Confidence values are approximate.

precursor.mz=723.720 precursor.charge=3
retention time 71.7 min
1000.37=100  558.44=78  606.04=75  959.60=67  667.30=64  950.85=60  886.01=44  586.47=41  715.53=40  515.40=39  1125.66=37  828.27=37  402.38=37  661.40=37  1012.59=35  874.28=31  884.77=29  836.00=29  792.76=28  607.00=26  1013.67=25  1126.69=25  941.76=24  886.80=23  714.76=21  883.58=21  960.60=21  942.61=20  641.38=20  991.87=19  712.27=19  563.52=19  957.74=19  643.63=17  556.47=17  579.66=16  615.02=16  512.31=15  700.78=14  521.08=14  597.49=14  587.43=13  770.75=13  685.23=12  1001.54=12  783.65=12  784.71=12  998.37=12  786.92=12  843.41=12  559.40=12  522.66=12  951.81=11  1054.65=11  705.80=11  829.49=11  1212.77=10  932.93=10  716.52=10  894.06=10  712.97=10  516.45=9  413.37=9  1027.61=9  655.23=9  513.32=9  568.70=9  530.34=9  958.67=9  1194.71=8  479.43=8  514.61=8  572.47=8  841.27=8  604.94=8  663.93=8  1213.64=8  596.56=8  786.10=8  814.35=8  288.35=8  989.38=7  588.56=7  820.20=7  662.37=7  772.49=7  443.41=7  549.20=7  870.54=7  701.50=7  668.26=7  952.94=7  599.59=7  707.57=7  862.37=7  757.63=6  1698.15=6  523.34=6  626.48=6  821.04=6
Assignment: VAVLEEELELSNQEALNLR (almost certain)
Modified residues: none
Monoisotopic mass: 2168.1325 Da
Intensity explained: 43%
Backbone bonds with an ion: 17 of 18
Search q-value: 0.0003
Protein: Liprin-alpha-3 (Ppfia3, P60469)
Position in protein: 181-199
Peaks accounted for: 1000.37 y17(2+), 950.85 y16(2+), 586.47 y5, 715.53 y6, 515.40 y4, 1125.66 b10, 828.27 b15(2+), 402.38 y3, 1012.59 b9, 884.77 b16(2+), 792.76 b14(2+), 1013.67 b9 iso1, 1126.69 b10 iso1, 941.76 b17(2+) or y16-H2O(2+), 883.58 b8, 641.38 b6, 563.52 b10(2+), 579.66 y10(2+), 512.31 b5, 700.78 y12(2+), 587.43 y5 iso1, 783.65 b14-H2O(2+), 998.37 b18(2+), 843.41 y7, 1212.77 b11, 716.52 y6 iso1, 894.06 y15(2+), 516.45 y4 iso1, 1194.71 b11-H2O, 479.43 y8(2+), 663.93 b12(2+), 1213.64 b11 iso1, 288.35 y2

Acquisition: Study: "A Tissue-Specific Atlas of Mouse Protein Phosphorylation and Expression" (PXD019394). Organism(s): Mus musculus. Experimental condition: run type: fraction series; material: brain; extract: whole proteome, in-gel tryptic digest; fraction: 4. The protein sample was treated with trypsin for digestion. Instrument = LTQ Orbitrap; fragmentation = CID. Low-resolution MS/MS; allow 0.5 m/z on fragment masses.